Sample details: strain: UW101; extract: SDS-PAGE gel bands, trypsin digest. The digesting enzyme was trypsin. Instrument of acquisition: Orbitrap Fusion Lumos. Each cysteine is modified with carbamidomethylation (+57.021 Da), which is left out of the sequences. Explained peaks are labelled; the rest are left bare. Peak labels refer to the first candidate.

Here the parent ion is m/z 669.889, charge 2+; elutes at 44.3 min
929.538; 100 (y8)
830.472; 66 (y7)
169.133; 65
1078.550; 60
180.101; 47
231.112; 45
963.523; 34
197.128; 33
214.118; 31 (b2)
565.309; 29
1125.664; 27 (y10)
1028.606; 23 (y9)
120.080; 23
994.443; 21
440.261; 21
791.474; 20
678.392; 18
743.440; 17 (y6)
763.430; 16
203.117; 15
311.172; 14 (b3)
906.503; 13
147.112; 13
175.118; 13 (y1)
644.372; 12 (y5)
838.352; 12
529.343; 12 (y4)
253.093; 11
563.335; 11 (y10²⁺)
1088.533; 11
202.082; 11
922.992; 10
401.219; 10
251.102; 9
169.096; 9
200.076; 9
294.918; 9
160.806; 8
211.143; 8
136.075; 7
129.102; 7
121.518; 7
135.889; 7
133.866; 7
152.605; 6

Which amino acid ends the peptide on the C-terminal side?
R = arginine.

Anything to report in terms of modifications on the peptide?
Modifications to report: none.

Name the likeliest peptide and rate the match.
VNPVVSVDQILR (almost certain)
Looks chimeric with: LM[+15.9949]DGDLIYNLR, charge 2, m/z 669.84; its peaks: y4 565.309, y5 678.392, y6 791.474, y7 906.503, y8 963.523, y9 1078.550